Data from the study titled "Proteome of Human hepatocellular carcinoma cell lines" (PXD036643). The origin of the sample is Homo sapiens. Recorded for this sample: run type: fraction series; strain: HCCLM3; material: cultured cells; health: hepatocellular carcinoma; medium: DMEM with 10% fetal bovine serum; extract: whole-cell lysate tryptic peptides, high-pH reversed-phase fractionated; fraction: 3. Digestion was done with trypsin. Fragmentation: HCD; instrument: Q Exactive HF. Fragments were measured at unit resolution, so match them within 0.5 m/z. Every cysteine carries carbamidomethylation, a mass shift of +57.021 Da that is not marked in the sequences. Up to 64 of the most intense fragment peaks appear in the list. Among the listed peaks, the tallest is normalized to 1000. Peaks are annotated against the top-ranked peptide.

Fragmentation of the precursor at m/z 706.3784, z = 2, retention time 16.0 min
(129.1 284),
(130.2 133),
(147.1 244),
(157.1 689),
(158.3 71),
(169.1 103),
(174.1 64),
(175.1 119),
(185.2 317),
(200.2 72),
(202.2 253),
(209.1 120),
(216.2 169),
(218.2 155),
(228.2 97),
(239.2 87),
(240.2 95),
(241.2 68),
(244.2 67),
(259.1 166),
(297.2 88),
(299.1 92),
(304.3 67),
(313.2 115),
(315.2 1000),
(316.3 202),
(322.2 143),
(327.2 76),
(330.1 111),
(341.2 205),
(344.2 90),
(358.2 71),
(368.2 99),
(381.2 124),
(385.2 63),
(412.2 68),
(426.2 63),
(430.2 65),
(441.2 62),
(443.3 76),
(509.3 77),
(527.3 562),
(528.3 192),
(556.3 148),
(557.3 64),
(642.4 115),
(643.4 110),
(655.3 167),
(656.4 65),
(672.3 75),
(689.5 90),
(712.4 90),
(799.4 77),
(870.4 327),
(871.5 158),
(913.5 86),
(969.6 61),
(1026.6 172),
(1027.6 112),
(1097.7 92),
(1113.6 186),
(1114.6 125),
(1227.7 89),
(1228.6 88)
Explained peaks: [(129.1, "y1-H2O"), (147.1, "y1"), (157.1, "a2"), (185.2, "b2"), (200.2, "y2-H2O"), (218.2, "y2"), (297.2, "y3-H2O"), (299.1, "b3"), (315.2, "y3"), (358.2, "a4"), (368.2, "b4-H2O"), (412.2, "y4-H2O"), (426.2, "b5-NH3"), (430.2, "y4"), (443.3, "b5"), (509.3, "y5-H2O"), (527.3, "y5"), (528.3, "y5 iso1"), (655.3, "y6"), (656.4, "y6 iso1"), (870.4, "y8"), (871.5, "y8 iso1"), (969.6, "y9"), (1026.6, "y10"), (1027.6, "y10 iso1"), (1097.7, "b11"), (1113.6, "y11"), (1114.6, "y11 iso1"), (1227.7, "y12")]
Possible peptides:
  ALNSGVSQKPDPAK | almost certain
Elemental formula: C60H102N18O21 | Calculated monoisotopic mass: 1410.7467 Da | Error: -3.1 ppm | Explained intensity: 60% | Backbone bonds with an ion: 11 of 13 | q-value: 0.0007 | Source protein: DNA topoisomerase 2-alpha (TOP2A, P11388) | Organism: Homo sapiens | Observed mass: 1410.742 Da | Cleavage: one end was not made by the enzyme | Stretches of unproven order: A1-L2, S7-Q8